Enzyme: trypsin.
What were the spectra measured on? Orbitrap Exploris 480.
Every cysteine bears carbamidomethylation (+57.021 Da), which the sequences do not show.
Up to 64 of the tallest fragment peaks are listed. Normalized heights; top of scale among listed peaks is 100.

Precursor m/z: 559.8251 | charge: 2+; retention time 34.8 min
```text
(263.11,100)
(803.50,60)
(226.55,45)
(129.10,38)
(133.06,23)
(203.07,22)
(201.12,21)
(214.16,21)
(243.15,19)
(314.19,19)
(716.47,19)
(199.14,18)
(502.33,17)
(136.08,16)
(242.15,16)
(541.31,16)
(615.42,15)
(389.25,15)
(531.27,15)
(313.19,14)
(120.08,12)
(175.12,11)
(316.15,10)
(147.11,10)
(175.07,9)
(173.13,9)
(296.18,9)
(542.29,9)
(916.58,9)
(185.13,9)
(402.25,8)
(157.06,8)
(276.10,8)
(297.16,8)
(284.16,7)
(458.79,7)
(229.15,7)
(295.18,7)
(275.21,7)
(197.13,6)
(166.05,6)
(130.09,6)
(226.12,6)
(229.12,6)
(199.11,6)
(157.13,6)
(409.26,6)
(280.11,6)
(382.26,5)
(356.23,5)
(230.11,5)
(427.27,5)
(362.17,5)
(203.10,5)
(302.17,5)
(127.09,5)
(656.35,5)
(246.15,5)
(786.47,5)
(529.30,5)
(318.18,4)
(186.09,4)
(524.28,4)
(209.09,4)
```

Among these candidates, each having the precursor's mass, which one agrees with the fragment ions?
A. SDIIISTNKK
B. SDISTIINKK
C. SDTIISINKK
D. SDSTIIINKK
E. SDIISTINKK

Answer: B, SDISTIINKK. Matched b and y ions stand at 9 for A, 12 for B, 7 for C, 8 for D and 10 for E.

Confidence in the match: 0.99
Peak identities:
m/z 803.50: y7
m/z 129.10: y1-H2O
m/z 203.07: b2
m/z 716.47: y6
m/z 502.33: y4
m/z 615.42: y5
m/z 389.25: y3
m/z 316.15: b3
m/z 147.11: y1
m/z 175.07: a2
m/z 916.58: y8
m/z 402.25: y7++
m/z 284.16: IST-H2O internal
m/z 458.79: y8++
m/z 275.21: y2
m/z 130.09: y1-NH3
m/z 356.23: INK internal
m/z 302.17: IST internal
m/z 786.47: y7-NH3